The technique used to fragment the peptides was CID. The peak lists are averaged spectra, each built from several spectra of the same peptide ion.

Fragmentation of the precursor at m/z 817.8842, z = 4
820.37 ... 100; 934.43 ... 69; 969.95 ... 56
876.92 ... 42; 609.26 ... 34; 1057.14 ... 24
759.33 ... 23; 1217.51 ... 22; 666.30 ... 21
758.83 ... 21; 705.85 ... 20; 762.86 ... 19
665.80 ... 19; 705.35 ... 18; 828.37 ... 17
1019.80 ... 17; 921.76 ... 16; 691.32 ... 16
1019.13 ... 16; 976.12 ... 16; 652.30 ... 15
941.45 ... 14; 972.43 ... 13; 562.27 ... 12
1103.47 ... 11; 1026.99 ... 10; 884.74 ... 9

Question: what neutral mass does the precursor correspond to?
3267.508 Da, where the mass equals 4 times (m/z − 1.00728).

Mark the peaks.
y14++ at 820.37 | y16++ at 934.43 | y17++ at 969.95 | y15++ at 876.92 | b10++ at 609.26 | y27+++ at 1057.14 | b13++ M+1 at 759.33 | b10 at 1217.51 | b11++ M+1 at 666.30 | b13++ at 758.83 | y12++ M+1 at 705.85 | y13++ at 762.86 | b11++ at 665.80 | y12++ at 705.35 | y7 at 828.37 | y6 at 691.32 | y8 at 941.45 | b8 at 972.43 | y5 at 562.27 | b9 at 1103.47

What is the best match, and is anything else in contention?
VDEYITHNMNLADIN(+0.98)DAFHLLHEGGC(+57.02)LR
Chance of being right: 99%

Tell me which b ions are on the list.
b8, b9, b10, b11 and b13.

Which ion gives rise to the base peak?
The ion y14++ gives the peak at m/z 820.37; it corresponds to the last 14 residues (NDAFHLLHEGGCLR), charge 2+.

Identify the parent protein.
Alcohol dehydrogenase class-3 (FDH, P93629), residues 347 to 374.